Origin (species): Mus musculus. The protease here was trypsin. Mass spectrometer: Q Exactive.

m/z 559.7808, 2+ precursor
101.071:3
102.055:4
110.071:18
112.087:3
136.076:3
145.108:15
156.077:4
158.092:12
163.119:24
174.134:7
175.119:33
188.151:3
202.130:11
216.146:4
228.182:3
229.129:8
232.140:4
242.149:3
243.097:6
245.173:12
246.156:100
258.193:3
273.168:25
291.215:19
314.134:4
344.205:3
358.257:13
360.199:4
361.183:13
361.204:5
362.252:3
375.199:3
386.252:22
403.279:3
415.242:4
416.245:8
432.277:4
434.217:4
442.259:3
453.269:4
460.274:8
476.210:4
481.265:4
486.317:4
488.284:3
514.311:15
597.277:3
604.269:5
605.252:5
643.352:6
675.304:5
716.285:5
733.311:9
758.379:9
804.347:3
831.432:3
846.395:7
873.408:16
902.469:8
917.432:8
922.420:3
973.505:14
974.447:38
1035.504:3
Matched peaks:
175.119 y1
246.156 y2
361.183 y3
476.210 y4
605.252 y5
733.311 y6
846.395 y7
917.432 y8
202.130 b1
273.168 b2
386.252 b3
514.311 b4
643.352 b5
758.379 b6
873.408 b7
158.092 y1-17
229.129 y2-17
716.285 y6-17
174.134 a1
245.173 a2
358.257 a3
486.317 a4
242.149 internal-LQ
101.071 Q immonium
102.055 E immonium
112.087 R-17 immonium
145.108 intact tag
Plausible peptides:
1. (+144.10)-GALQEDDAR (0.99)
Molecular formula: C42[13C]3H75N14[15N]O18
Calculated mass: 1117.5486 Da
Matched intensity: 60%
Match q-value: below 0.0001
Protein match: Testis-specific serine/threonine-protein kinase 1 (Tssk1b, Q61241)
Protein positions: 106-114
Measured neutral mass: 1117.547 Da